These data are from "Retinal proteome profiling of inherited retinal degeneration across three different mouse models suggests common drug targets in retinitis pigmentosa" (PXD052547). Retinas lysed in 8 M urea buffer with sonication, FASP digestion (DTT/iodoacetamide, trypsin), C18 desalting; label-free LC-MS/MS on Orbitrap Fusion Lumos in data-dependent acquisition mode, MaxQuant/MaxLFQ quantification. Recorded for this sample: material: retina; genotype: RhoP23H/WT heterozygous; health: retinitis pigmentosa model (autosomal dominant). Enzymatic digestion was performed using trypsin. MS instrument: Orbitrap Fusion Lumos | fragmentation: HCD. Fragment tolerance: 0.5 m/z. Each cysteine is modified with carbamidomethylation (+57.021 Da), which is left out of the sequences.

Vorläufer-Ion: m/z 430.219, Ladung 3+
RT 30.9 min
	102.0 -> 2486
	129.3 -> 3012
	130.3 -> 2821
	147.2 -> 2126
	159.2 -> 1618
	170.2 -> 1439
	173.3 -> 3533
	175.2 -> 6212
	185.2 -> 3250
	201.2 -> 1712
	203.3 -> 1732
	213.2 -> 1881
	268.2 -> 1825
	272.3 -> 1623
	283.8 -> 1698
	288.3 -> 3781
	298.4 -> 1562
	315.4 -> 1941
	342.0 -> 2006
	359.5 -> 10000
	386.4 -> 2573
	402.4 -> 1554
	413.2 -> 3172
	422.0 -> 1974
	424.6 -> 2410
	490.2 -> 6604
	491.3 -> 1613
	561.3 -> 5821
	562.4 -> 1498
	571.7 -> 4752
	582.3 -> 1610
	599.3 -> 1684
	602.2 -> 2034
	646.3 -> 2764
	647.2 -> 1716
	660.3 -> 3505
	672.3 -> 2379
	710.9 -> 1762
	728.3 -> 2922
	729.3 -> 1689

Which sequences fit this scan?
* QRQEGEAMALR [99%]

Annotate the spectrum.
y3 = 359.5; y4 = 490.2; y1 = 175.2; y5 = 561.3; y2 = 288.3; b3 = 413.2; b6 = 728.3; parent-H2O+++ = 424.6; b2-NH3 = 268.2; b6 13C = 729.3; b5 = 599.3; y4 13C = 491.3; y5 13C = 562.4

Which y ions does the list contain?
y1, y2, y3, y4 and y5.

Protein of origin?
Rootletin (Crocc, Q8CJ40), residues 1814 to 1824.

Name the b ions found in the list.
b3, b5 and b6.

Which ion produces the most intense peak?
mz=359.5; ion=y3; description=the last 3 residues (ALR), charge 1+